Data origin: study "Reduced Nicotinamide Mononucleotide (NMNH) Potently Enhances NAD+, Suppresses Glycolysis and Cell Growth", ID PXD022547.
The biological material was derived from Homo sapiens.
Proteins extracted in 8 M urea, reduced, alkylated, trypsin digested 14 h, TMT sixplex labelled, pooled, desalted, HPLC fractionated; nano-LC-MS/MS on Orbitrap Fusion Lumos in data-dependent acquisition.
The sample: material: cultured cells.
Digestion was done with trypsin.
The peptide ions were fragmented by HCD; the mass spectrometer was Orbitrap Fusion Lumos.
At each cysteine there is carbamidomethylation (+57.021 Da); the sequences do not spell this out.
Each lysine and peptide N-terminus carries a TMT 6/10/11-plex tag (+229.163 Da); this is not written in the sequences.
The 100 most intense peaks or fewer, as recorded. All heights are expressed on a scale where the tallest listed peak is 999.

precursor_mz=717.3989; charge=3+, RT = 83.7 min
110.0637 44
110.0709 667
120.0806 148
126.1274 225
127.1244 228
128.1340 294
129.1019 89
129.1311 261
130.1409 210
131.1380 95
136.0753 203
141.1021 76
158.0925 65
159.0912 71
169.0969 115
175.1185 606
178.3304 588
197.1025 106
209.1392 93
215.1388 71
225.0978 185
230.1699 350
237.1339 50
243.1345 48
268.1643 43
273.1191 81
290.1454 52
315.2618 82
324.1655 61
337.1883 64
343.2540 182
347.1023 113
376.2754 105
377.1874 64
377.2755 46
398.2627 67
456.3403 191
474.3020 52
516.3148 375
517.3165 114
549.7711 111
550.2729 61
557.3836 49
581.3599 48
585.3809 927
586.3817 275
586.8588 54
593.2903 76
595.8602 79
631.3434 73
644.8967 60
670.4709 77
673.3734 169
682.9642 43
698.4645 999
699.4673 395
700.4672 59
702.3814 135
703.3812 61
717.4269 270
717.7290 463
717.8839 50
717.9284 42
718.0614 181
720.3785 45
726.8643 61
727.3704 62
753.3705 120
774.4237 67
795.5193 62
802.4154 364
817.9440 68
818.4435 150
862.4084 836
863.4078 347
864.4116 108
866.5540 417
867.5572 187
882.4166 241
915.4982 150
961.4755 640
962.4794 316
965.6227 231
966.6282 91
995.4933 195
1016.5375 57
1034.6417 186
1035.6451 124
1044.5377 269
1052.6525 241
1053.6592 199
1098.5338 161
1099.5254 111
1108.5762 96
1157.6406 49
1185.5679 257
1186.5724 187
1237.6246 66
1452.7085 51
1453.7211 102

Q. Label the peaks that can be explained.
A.
698.4645: b4
585.3809: b3
862.4084: y7
110.0709: imm H
961.4755: y8
175.1185: y1
866.5540: b6
699.4673: b4 13C
516.3148: y4
230.1699: tag ion
863.4078: y7 13C
962.4794: y8 13C
128.1340: reporter
586.3817: b3 13C
129.1311: reporter
1185.5679: y10
1052.6525: b8
965.6227: b7
127.1244: reporter
126.1274: reporter
130.1409: reporter
1053.6592: b8 13C
456.3403: b2
867.5572: b6 13C
1186.5724: y10 13C
1034.6417: b8-H2O
225.0978: internal-SH
343.2540: b1
1098.5338: y9
702.3814: y6
1035.6451: b8-H2O 13C
169.0969: internal-PA
517.3165: y4 13C
347.1023: internal-CAD
549.7711: y9^2+
864.4116: y7 13C2
197.1025: internal-SH-CO
131.1380: reporter
209.1392: internal-HV-CO
966.6282: b7 13C
315.2618: a1
273.1191: y2-NH3
670.4709: a4
593.2903: y10^2+
141.1021: internal-PA-CO
631.3434: y5
215.1388: internal-LE-CO
817.9440: b13^2+
158.0925: y1-NH3
795.5193: b5
727.3704: y13^2+ 13C
324.1655: internal-VSH
726.8643: y13^2+
703.3812: y6 13C
550.2729: y9^2+ 13C
644.8967: b10^2+
700.4672: b4 13C2
290.1454: y2
1452.7085: y13
237.1339: internal-HV
557.3836: a3
243.1345: internal-LE
268.1643: internal-PAV

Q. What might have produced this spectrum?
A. LLEIPAVSHVCADLLDR [secure]